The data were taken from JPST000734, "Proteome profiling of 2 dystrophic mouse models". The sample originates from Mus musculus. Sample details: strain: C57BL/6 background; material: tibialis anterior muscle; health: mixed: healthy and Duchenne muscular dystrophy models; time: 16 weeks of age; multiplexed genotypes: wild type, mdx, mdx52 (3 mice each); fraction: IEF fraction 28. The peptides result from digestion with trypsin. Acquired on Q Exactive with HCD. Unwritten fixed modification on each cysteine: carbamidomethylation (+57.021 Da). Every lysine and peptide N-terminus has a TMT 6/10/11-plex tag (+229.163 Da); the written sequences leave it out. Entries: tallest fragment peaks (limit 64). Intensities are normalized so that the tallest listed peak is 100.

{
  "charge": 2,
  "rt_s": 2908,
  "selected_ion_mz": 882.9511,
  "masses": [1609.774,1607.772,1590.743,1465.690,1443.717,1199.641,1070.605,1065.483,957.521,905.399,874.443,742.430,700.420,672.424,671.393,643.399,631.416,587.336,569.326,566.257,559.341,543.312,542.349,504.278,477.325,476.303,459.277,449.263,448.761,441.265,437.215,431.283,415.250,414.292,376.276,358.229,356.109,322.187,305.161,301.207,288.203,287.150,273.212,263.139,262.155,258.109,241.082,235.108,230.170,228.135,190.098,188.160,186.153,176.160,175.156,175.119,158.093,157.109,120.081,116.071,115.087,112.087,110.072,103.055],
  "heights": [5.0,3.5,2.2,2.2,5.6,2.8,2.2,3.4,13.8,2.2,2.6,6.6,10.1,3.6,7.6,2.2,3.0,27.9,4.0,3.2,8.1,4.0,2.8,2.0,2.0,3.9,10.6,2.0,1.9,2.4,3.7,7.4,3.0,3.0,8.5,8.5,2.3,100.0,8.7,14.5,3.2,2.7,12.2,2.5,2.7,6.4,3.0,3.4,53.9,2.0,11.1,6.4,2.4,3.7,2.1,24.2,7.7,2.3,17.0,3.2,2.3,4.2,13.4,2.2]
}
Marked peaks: none
Proposed peptides: none found